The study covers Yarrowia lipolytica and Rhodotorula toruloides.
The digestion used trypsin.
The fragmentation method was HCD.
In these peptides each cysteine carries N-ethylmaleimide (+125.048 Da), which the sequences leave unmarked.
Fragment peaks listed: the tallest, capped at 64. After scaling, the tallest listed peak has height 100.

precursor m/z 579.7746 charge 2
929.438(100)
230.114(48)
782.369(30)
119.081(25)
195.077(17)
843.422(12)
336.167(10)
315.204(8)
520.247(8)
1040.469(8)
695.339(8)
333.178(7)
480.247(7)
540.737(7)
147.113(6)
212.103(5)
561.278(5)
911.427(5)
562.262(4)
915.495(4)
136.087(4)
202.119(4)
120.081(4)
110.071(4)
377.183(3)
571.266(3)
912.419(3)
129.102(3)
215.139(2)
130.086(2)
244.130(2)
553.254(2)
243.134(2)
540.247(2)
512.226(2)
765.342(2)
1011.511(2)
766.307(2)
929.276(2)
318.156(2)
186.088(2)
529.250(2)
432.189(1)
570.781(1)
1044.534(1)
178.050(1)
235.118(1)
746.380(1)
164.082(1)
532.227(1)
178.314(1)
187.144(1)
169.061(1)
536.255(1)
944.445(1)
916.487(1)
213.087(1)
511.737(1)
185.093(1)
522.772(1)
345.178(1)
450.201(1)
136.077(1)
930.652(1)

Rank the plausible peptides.
1. TQFSNTFGEK: 99%

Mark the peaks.
imm. F = 120.081, y1-H2O = 129.102, y1-NH3 = 130.086, y1 = 147.113, a2 = 202.119, b2-H2O = 212.103, b2-NH3 = 213.087, b2 = 230.114, y3 = 333.178, b3 = 377.183, int FSNT = 450.201, y4 = 480.247, y9-H2O^2 = 520.247, y9^2 = 529.250, precursor-NH3^2 = 571.266, y6 = 695.339, y7-NH3 = 765.342, y7 = 782.369, y8-H2O = 911.427, y8-NH3 = 912.419, y8 = 929.438, y9-NH3 = 1040.469

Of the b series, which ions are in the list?
b2 and b3.

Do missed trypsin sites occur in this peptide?
No missed sites.

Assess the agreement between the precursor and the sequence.
Expected m/z 579.7749; deviation -0.6 ppm.